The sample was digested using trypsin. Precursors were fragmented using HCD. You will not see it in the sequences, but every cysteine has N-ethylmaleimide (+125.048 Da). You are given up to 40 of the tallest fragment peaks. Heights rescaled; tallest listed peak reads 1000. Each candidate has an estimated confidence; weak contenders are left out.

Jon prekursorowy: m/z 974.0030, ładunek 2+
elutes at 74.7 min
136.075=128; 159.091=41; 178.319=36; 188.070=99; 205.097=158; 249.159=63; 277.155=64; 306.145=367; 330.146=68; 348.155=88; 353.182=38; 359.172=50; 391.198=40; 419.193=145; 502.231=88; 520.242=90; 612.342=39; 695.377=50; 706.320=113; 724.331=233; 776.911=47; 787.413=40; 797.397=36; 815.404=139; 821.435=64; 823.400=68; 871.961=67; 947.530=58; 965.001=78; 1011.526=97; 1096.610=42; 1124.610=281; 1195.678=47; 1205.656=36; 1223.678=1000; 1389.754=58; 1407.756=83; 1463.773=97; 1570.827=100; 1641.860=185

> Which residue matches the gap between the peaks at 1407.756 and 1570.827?
Gap of 163.071 observed, consistent with residue mass 163.063 for tyrosine (Y).

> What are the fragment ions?
136.08 Y immonium
159.09 W immonium
205.10 y1
249.16 a2
277.16 b2
306.15 y2
330.15 int PSY-H2O
348.16 int PSY
359.17 y3-H2O
419.19 int PSYA
520.24 int PSYAT
612.34 b11(2+)
695.38 b13-H2O(2+)
706.32 y6-H2O
724.33 y6
776.91 b14-H2O(2+)
787.41 a7
797.40 b7-H2O
815.40 b7
821.44 b15(2+)
823.40 y7
871.96 b16(2+)
965.00 p-H2O(2+)
1011.53 b9
1096.61 a10
1124.61 b10
1195.68 a11
1223.68 b11
1389.75 b13-H2O
1407.76 b13
1570.83 b14
1641.86 b15

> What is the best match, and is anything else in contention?
* YLATQTHPVIVPSYATW (confident)

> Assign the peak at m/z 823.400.
The ion at m/z 823.400 is y7, corresponding to the last 7 residues (VPSYATW), charge 1+.

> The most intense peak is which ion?
Peak m/z 1223.678 -> b11: the first 11 residues (YLATQTHPVIV), charge 1+.